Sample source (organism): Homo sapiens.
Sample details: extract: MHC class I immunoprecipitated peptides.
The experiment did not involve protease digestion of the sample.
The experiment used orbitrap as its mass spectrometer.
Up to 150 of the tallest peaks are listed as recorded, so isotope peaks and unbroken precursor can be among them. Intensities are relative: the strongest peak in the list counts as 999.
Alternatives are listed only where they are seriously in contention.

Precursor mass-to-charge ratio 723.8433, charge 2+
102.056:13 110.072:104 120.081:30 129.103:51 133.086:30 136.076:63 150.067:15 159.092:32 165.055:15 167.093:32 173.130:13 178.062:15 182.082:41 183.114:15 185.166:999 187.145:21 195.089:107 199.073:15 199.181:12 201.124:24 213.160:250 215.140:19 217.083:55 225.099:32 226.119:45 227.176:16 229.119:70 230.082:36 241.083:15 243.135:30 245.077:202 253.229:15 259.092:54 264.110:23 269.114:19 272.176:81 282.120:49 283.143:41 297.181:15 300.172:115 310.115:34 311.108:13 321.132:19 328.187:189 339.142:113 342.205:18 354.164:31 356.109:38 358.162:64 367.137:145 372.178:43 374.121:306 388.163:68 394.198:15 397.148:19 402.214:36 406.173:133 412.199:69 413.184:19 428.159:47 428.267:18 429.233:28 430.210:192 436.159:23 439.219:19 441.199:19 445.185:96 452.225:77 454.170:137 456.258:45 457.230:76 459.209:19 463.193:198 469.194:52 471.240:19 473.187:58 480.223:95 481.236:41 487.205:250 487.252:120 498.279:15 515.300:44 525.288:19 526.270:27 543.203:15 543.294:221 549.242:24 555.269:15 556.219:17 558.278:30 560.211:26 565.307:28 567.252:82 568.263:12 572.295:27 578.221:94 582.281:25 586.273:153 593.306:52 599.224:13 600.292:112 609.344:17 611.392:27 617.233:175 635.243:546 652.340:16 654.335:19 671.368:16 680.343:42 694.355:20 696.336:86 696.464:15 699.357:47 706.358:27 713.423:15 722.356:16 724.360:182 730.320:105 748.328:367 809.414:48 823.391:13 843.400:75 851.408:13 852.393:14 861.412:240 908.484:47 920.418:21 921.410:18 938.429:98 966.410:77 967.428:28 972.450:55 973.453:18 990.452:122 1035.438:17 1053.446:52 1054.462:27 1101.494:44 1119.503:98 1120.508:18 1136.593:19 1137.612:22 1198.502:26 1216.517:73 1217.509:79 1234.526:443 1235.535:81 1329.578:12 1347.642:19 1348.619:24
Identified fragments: 182.082 [y1 +Y]; 269.114 [y2 +S]; 406.173 [y3 +H]; 463.193 [y4 +G]; 578.221 [y5 +D]; 635.243 [y6 +G]; 748.328 [y7 +L]; 861.412 [y8 +L]; 990.452 [y9 +E]; 1119.503 [y10 +E]; 1234.526 [y11 +D]; 213.160 [b2 +VI]; 328.187 [b3 +D]; 457.230 [b4 +E]; 586.273 [b5 +E]; 699.357 [b6 +L]; 388.163 [y3-18]; 445.185 [y4-18]; 560.211 [y5-18]; 617.233 [y6-18]; 730.320 [y7-18]; 843.400 [y8-18]; 972.450 [y9-18]; 1101.494 [y10-18]; 1216.517 [y11-18]; 439.219 [b4-18]; 568.263 [b5-18]; 185.166 [a2]; 429.233 [a4]; 558.278 [a5]; 167.093 [internal GH-28]; 195.089 [internal GH]; 199.181 [internal LL-28]; 201.124 [internal ID-28]; 215.140 [internal EL-28]; 217.083 [internal DE-28]; 225.099 [internal HS]; 227.176 [internal LL]; 229.119 [internal ID]; 241.083 [internal EE-18]; 243.135 [internal EL]; 245.077 [internal DE]; 259.092 [internal EE]; 264.110 [internal GHS-18]; 282.120 [internal GHS]; 310.115 [internal DGH]; 354.164 [internal EEL-18]; 356.109 [internal DEE-18]; 358.162 [internal IDE]; 367.137 [internal GDGH]; 372.178 [internal EEL]; 374.121 [internal DEE]; 397.148 [internal DGHS]; 487.205 [internal IDEE]; 102.056 [imm(E)]; 110.072 [imm(H)]; 136.076 [imm(Y)]; 973.453 [y9-18+i]; 1120.508 [y10+i]; 1235.535 [y11+i]
Ranking:
  VIDEELLGDGHSY | 99%
Mods: none
Formula: C63H95N15O24
Bonds covered: 11 of 12
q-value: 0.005
Organism: Homo sapiens
Observed mass: 1445.672 Da